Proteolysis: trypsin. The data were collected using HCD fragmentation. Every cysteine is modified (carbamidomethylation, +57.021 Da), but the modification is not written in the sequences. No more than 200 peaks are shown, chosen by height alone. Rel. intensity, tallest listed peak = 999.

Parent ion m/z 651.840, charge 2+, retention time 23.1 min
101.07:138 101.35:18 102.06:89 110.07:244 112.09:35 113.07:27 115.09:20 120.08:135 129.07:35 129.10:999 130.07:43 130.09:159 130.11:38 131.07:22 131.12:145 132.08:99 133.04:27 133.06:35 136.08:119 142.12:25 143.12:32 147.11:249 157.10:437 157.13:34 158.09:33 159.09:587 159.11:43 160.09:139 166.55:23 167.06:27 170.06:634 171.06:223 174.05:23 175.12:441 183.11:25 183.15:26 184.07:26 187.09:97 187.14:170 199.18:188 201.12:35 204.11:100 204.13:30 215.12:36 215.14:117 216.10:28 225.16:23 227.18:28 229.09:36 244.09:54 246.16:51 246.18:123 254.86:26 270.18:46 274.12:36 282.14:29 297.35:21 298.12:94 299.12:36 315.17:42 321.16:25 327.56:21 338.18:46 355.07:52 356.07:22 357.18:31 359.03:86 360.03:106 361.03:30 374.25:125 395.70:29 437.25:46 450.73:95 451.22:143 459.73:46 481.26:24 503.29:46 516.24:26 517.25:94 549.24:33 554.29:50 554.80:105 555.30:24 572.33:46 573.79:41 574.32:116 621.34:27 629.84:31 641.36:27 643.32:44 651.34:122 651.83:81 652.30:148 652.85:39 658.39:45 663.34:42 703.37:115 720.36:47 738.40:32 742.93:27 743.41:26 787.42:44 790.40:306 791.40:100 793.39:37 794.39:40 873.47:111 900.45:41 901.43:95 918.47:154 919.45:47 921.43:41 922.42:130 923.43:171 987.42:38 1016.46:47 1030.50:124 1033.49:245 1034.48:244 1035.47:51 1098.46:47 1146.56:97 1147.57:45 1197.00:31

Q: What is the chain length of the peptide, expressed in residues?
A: It contains 11 residues.

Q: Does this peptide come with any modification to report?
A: Yes, report carbamylation on the N-terminus.

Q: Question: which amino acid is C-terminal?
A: Arginine, symbol R.

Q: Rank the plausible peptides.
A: (+43.01)-ILDQSEAEKAR (fairly high, 90%)

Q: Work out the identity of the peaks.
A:
- imm(Q), 101.07
- imm(E), 102.06
- imm(R-NH3), 112.09
- a1, 129.10
- a1 13C, 130.11
- b1, 157.10
- y1-NH3, 158.09
- y1, 175.12
- y2, 246.16
- b2, 270.18
- internal-LDQ, 357.18
- y3, 374.25
- y7++, 395.70
- y8-H2O++, 450.73
- y8-NH3++, 451.22
- y8++, 459.73
- y4, 503.29
- y9++, 517.25
- y10++, 573.79
- y5, 574.32
- parent-NH3++, 643.32
- parent++, 651.83
- y6, 703.37
- y7, 790.40
- y7 13C, 791.40
- y8-H2O, 900.45
- y8-NH3, 901.43
- y8, 918.47
- y9-NH3, 1016.46
- y9, 1033.49
- y10, 1146.56
- y10 13C, 1147.57

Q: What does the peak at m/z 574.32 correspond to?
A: m/z 574.32: y5, the last 5 residues (AEKAR), charge 1+.